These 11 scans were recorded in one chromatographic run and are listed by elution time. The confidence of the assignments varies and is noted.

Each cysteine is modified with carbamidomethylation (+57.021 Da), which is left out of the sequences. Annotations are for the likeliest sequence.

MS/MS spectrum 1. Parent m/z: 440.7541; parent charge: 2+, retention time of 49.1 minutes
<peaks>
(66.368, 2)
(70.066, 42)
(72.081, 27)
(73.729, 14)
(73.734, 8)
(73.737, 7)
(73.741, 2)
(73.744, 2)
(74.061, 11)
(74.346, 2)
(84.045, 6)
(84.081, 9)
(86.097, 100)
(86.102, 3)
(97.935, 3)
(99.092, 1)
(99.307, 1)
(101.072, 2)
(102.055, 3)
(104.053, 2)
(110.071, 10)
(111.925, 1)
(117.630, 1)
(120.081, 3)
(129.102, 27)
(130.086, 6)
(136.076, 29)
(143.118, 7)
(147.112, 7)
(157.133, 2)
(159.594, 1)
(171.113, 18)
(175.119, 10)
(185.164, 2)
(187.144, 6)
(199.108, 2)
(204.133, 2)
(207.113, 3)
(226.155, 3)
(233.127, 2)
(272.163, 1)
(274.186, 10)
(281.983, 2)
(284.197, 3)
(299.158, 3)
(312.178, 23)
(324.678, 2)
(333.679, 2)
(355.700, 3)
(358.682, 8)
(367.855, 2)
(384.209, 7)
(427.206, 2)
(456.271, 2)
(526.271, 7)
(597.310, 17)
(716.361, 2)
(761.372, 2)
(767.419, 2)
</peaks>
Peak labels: imm(V) 72.081, imm(L/I) 86.097, imm(H) 110.071, a2 143.118, b2 171.113, y1 175.119, b3 284.197, y5^2 299.158, y2 312.178, y6^2 355.700, y7^2 384.209, y3 427.206, y4 526.271, y5 597.310, y7 767.419
Ranked matches:
1) IGIAVDHR - 99%
Modifications: none; Error: +1.1 ppm; Share of listed intensity explained: 49%; Bond coverage: 7 of 7; Taxon: Nematostella vectensis

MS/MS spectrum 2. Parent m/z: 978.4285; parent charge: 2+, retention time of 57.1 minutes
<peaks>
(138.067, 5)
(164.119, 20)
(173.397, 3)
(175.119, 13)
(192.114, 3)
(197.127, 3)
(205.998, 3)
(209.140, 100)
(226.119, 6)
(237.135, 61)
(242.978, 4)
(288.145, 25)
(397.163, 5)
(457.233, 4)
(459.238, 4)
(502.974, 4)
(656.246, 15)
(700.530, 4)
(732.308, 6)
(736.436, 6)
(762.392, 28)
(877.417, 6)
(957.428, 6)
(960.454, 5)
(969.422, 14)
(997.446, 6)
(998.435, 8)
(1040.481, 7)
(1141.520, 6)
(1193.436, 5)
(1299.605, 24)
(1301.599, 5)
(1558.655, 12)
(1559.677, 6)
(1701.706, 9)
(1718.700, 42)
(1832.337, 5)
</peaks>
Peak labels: y1 175.119, a2 209.140, b2 237.135, b3 397.163, b6 656.246, y6 762.392, y7 877.417, p-NH3^2 969.422, y8 1040.481, y9 1141.520, b11 1193.436, y11 1299.605, y14 1558.655, y15-NH3 1701.706, y15 1718.700
Ranked matches:
1) HVCGSDGTTYDNSCLLR as its M+1 isotope - 99%
Modifications: only the fixed ones; Share of listed intensity explained: 71%; Bond coverage: 8 of 16

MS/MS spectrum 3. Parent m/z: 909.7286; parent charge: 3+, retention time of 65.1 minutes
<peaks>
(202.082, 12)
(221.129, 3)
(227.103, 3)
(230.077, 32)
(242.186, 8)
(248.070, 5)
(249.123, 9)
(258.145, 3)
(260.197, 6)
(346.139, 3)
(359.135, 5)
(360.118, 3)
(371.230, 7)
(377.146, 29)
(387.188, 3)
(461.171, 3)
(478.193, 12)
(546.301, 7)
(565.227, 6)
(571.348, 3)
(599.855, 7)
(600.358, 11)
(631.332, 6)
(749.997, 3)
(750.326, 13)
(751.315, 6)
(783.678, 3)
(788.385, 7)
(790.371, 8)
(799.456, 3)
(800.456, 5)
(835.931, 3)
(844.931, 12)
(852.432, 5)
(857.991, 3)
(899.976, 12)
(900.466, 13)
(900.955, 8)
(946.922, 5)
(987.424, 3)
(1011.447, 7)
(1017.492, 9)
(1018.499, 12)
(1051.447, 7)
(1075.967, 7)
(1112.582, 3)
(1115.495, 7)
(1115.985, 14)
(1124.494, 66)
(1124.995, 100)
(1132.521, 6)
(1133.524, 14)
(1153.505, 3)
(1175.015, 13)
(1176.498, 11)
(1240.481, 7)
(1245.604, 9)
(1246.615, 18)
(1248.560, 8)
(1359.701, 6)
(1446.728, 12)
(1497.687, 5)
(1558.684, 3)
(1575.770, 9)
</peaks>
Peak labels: a2 202.082, b2 230.077, y2-H2O 258.145, b3-H2O 359.135, b3-NH3 360.118, b3 377.146, y3-H2O 387.188, b4-NH3 461.171, b4 478.193, y4 565.227, y5 751.315, y18^3 783.678, y14^2 946.922, y15^2 1011.447, y16^2 1075.967, y17-H2O^2 1115.495, y17-NH3^2 1115.985, y17^2 1124.494, y17^2 isotope 1124.995, y18^2 1175.015, y19^2 1248.560
Ranked matches:
1) NDFTPEEEEQVRKENEWCEEK as its M+2 isotope - 90%
Modifications: only the fixed ones; Share of listed intensity explained: 53%; Bond coverage: 8 of 20; Taxon: Nematostella vectensis

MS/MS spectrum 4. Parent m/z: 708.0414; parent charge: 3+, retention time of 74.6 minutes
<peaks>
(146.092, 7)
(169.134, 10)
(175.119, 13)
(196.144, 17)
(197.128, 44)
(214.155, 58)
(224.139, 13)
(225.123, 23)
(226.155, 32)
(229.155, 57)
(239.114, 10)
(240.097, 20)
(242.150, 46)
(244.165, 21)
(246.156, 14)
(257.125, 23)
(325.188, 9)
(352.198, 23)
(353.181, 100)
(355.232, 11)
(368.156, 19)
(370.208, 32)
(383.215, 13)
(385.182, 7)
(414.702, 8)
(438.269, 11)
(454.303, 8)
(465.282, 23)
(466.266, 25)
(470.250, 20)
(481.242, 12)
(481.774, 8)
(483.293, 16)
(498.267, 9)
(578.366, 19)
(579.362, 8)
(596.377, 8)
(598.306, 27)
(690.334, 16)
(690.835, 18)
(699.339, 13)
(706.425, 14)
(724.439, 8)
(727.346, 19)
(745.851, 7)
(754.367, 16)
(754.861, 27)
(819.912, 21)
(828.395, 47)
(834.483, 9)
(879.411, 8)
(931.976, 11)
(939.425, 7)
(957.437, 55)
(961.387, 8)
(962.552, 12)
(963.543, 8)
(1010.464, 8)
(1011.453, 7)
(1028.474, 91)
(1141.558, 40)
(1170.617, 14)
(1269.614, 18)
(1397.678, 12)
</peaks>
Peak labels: y1 175.119, a2 214.155, b2-H2O 224.139, b2-NH3 225.123, b2 242.150, y2 246.156, internal-QQ 257.125, b3-H2O 352.198, b3-NH3 353.181, internal-IQI 355.232, b3 370.208, y3 383.215, internal-QQQ 385.182, y7^2 414.702, b4-H2O 465.282, b4-NH3 466.266, y4 470.250, b4 483.293, internal-LQQQ 498.267, b5-H2O 578.366, b5 596.377, y5 598.306, y12-H2O^2 690.334, y12-H2O^2 isotope 690.835, y12^2 699.339, b6-H2O 706.425, b6 724.439, y6 727.346, y13-H2O^2 754.367, y13-NH3^2 754.861, y14^2 819.912, y7 828.395, b7-H2O 834.483, y16-NH3^2 931.976, y8-H2O 939.425, y8 957.437, y9-H2O 1010.464, y9-NH3 1011.453, y9 1028.474, y10 1141.558, y11 1269.614, y12 1397.678
Ranked matches:
1) QIQILQQQLAETEQSHAR as its M+1 isotope - 99%
Modifications: none; Share of listed intensity explained: 74%; Bond coverage: 16 of 17; Taxon: Nematostella vectensis

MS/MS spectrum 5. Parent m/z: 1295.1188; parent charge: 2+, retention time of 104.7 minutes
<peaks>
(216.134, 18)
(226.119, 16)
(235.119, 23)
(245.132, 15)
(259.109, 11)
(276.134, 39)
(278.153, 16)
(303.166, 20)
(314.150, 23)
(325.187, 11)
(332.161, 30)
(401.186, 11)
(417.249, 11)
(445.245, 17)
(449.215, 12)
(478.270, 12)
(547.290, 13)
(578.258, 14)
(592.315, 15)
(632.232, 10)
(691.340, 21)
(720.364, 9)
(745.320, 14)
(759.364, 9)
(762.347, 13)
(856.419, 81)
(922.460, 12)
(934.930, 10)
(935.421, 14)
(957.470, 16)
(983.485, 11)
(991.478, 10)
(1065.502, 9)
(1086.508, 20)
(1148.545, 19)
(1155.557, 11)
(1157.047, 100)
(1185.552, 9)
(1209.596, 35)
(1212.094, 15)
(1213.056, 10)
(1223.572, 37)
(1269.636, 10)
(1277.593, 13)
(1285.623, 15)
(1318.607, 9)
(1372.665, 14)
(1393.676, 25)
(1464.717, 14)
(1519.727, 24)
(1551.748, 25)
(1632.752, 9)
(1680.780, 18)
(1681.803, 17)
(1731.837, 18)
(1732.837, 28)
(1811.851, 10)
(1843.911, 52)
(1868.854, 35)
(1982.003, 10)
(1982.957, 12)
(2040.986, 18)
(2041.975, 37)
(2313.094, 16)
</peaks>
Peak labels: b6 632.232, b7 745.320, y15^2 922.460, y10 1209.596, b21-NH3^2 1213.056, p-H2O^2 1285.623, y11 1372.665, y12 1519.727, y15 1843.911
Ranked matches:
1) ACDEVGLPQVFYPETTDIYDKK as its M+1 isotope - 90%
Modifications: only the fixed ones; Share of listed intensity explained: 15%; Bond coverage: 5 of 21; Taxon: Nematostella vectensis

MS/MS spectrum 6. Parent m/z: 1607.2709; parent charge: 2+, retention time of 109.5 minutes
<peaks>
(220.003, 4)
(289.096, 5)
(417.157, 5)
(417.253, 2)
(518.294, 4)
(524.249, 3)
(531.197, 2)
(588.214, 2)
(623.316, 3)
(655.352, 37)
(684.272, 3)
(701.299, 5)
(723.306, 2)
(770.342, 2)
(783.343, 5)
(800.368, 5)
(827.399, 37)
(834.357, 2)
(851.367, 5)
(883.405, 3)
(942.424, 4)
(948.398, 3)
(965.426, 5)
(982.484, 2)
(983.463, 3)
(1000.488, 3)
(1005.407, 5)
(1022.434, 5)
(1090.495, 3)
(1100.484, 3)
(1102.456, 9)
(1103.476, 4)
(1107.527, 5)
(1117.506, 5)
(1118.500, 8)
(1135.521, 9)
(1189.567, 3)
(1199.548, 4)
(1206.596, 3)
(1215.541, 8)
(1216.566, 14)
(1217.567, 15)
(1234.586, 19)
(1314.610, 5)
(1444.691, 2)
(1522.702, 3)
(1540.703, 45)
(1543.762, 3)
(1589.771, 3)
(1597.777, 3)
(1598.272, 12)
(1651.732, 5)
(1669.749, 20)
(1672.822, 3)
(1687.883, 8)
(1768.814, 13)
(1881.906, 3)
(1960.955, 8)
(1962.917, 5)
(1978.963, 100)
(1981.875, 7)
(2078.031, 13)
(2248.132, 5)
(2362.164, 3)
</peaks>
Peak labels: internal-CQ 289.096, internal-CQQ 417.157, y4 518.294, internal-CQQN 531.197, y5 655.352, b6 723.306, y7 827.399, b7 851.367, y8 942.424, b8-NH3 948.398, b8 965.426, b9-NH3 1005.407, b9 1022.434, y9 1102.456, a10 1107.527, b10-H2O 1117.506, b10-NH3 1118.500, b10 1135.521, a11 1206.596, y10 1215.541, b11-H2O 1216.566, b11-NH3 1217.567, b11 1234.586, y11 1314.610, y13-H2O 1522.702, y13 1540.703, p-H2O^2 1597.777, p-NH3^2 1598.272, y14-H2O 1651.732, y14 1669.749, b15 1672.822, y15 1768.814, y16 1881.906, y17-H2O 1960.955, y17 1978.963, y18 2078.031, y20 2248.132, y21 2362.164
Ranked matches:
1) YASICQQNGLVPIVEPEVLCDGDHTLER as its M+1 isotope - 99%
Modifications: only the fixed ones; Share of listed intensity explained: 83%; Bond coverage: 17 of 27; Taxon: Nematostella vectensis

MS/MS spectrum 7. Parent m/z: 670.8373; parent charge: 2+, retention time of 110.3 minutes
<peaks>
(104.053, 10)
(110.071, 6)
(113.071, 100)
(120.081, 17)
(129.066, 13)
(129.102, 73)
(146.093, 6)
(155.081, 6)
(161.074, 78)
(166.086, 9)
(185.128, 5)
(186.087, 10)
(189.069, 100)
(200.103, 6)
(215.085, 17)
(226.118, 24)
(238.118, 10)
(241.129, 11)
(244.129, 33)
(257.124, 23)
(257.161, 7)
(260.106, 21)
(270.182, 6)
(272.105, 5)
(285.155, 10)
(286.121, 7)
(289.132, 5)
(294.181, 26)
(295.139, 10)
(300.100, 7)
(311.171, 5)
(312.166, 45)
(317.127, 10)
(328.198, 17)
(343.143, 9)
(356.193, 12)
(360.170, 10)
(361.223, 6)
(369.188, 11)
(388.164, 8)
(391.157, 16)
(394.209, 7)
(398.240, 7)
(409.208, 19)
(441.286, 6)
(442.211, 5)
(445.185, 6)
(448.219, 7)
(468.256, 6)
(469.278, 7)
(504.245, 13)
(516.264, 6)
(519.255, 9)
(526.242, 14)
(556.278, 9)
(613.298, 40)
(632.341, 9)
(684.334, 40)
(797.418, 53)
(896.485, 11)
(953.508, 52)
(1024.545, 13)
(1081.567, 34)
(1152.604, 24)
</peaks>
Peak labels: imm(M) 104.053, imm(F) 120.081, internal-AG 129.066, a2 161.074, y1 166.086, internal-LA 185.128, internal-GAG 186.087, b2 189.069, internal-AGA 200.103, internal-DK 244.129, internal-AGAG 257.124, b3 260.106, internal-GVL 270.182, internal-GAGV 285.155, a4 289.132, y2 294.181, b4 317.127, a5 360.170, b5 388.164, y3 409.208, b6 445.185, internal-GFDK 448.219, y9-H2O^2 468.256, b7-H2O 526.242, y4 556.278, y5 613.298, y6 684.334, y7 797.418, y8 896.485, y9 953.508, y10 1024.545, y11 1081.567, y12 1152.604
Ranked matches:
1) GMAGAGVLAGFDKF - 99%
Modifications: none; Error: +0.4 ppm; Share of listed intensity explained: 60%; Bond coverage: 12 of 13

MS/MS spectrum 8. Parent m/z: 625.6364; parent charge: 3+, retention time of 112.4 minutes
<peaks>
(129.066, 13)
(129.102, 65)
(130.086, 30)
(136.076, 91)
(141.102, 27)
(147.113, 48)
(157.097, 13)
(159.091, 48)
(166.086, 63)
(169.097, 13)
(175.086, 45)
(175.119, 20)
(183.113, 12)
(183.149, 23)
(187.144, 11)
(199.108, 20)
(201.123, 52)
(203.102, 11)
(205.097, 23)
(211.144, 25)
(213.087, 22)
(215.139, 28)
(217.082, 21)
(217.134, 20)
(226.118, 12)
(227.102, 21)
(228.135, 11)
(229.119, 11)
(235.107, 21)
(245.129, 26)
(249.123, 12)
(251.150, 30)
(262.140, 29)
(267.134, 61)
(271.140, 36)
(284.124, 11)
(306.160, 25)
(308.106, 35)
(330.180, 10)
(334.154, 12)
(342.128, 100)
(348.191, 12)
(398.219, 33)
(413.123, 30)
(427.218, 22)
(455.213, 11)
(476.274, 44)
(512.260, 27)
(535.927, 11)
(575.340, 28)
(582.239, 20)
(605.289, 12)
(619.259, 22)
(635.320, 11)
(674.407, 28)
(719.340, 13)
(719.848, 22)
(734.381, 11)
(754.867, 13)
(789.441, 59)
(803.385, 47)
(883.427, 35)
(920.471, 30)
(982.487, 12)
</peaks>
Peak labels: y1-H2O 129.102, y1-NH3 130.086, imm(Y) 136.076, y1 147.113, b2 217.082, internal-PAG 226.118, y2 262.140, y4 476.274, y5 575.340, b5 582.239, internal-PAGFMD 619.259, y6 674.407, y13-NH3^2 719.848, y7 789.441, y8 920.471
Ranked matches:
1) TDTTYPAGFMDVVTIDK as its M+1 isotope - 99%
Modifications: none; Share of listed intensity explained: 31%; Bond coverage: 9 of 16; Taxon: Nematostella vectensis

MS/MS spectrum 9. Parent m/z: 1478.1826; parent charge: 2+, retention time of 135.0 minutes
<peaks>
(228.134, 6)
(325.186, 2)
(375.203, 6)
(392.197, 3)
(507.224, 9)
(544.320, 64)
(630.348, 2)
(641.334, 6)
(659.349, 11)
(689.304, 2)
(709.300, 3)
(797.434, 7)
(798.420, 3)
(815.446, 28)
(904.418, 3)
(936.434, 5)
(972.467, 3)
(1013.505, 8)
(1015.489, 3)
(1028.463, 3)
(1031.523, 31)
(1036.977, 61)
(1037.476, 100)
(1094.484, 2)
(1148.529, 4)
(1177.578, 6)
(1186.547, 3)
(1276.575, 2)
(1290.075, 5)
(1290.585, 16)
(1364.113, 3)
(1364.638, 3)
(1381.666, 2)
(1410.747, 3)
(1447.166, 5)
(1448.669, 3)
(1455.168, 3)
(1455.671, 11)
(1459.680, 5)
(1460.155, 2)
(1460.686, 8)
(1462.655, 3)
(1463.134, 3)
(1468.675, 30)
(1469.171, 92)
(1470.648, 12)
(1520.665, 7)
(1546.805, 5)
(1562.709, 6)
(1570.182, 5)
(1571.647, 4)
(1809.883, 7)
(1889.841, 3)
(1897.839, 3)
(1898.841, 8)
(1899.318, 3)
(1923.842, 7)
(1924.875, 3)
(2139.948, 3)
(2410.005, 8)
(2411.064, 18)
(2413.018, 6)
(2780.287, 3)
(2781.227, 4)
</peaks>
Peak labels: b2 228.134, b3 375.203, internal-FPF 392.197, internal-PFFD 507.224, y5 544.320, y6-H2O 641.334, y6 659.349, internal-PFFDMA 709.300, y7-H2O 797.434, y7-NH3 798.420, y7 815.446, y9-H2O 1013.505, y19-NH3^2 1028.463, y9 1031.523, y19^2 1036.977, y19^2 isotope 1037.476, y20^2 1094.484, y11-NH3 1186.547, y23^2 1290.075, y23^2 isotope 1290.585, p-NH3^2 1468.675, p-NH3^2 isotope 1469.171, y15-NH3 1562.709, y18-NH3 1924.875
Ranked matches:
1) NLFPFFDMAYQGFATGDTDRDAQAVR as its M+2 isotope - 55%
2) NLFPFFDMAYQ[+0.9840]GFATGDTDRDAQAVR as its M+1 isotope - 35%
The extra dalton could be deamidation or an isotope peak.
Taxon: Nematostella vectensis

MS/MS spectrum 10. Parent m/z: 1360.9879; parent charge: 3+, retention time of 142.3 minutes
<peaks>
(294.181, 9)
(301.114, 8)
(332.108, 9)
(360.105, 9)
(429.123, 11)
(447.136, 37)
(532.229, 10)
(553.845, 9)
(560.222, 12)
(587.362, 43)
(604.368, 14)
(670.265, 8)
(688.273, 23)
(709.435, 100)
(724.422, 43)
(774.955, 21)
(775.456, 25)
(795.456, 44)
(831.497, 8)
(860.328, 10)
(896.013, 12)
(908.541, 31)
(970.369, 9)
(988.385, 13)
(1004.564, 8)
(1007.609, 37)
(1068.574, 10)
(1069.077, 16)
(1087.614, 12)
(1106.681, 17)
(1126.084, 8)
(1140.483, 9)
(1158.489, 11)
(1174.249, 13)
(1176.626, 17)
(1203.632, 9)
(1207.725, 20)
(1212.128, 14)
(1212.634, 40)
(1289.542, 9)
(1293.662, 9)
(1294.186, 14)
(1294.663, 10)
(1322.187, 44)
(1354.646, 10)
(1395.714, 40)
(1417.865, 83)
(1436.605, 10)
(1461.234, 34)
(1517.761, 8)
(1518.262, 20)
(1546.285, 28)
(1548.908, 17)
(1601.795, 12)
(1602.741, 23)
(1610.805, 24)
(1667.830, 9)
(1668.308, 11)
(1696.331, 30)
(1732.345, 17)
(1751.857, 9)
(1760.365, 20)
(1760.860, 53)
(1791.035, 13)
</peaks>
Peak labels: y5^2 294.181, internal-GDQ 301.114, b3 332.108, internal-DED 360.105, b4-H2O 429.123, b4 447.136, y10^2 553.845, b5 560.222, y5 587.362, y11^2 604.368, b7-H2O 670.265, b7 688.273, y13^2 709.435, y6 724.422, y14^2 774.955, y14^2 isotope 775.456, y7 795.456, y15^2 831.497, b9 860.328, y16^2 896.013, y8 908.541, b10-H2O 970.369, b10 988.385, y9 1007.609, y19^2 1068.574, y19^2 isotope 1069.077, y10 1106.681, y20^2 1126.084, b12-H2O 1140.483, b12 1158.489, y21^2 1176.626, y22-NH3^2 1203.632, y11 1207.725, y22^2 1212.128, y22^2 isotope 1212.634, b13 1289.542, y23^2 1293.662, y24^2 1322.187, p-NH3^3 1354.646, y25^2 1395.714, y13 1417.865, b14 1436.605, y26^2 1461.234, y27^2 1517.761, y27^2 isotope 1518.262, y28^2 1546.285, y14 1548.908, y29-NH3^2 1601.795, y30^2 1667.830, y31^2 1696.331, y33-NH3^2 1751.857, y33^2 1760.365, y33^2 isotope 1760.860, y16 1791.035
Ranked matches:
1) SDEDLGAGDQGLMFGYATDETDELMPLTVVLAHGLNKR as its M+2 isotope - 99%
Modifications: none; Share of listed intensity explained: 89%; Bond coverage: 27 of 37; Taxon: Nematostella vectensis

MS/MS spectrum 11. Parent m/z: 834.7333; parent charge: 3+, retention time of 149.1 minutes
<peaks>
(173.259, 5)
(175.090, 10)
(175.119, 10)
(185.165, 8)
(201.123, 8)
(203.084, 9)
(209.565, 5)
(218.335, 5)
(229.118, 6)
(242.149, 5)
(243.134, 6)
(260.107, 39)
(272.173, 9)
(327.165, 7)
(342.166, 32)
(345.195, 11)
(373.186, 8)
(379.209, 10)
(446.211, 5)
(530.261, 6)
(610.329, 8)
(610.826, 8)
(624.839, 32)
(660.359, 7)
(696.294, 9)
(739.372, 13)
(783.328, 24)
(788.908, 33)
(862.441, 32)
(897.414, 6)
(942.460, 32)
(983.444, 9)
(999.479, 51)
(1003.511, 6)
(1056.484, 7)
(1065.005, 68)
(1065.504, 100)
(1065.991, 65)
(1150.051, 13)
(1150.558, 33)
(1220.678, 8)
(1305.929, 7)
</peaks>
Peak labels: a2 175.090, y1 175.119, internal-DI-CO 201.123, b2 203.084, internal-DI 229.118, internal-IAG 242.149, b3 260.107, a4 345.195, b4 373.186, y11^2 624.839, y13^2 739.372, y14^2 788.908, y15^2 862.441, y16^2 942.460, y17^2 999.479, y18-NH3^2 1056.484, y18^2 1065.005, y18^2 isotope 1065.504, y20^2 1150.051, y20^2 isotope 1150.558
Ranked matches:
1) AMGIMNCFVNDIFERIAGEASR as its M+1 isotope - 90%
Modifications: only the fixed ones; Share of listed intensity explained: 67%; Bond coverage: 10 of 21

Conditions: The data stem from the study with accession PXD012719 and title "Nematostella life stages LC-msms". The specimen is from Nematostella vectensis. Proteins were cut into peptides with trypsin. Mass spectrometer: Q Exactive. Fragmentation method: HCD.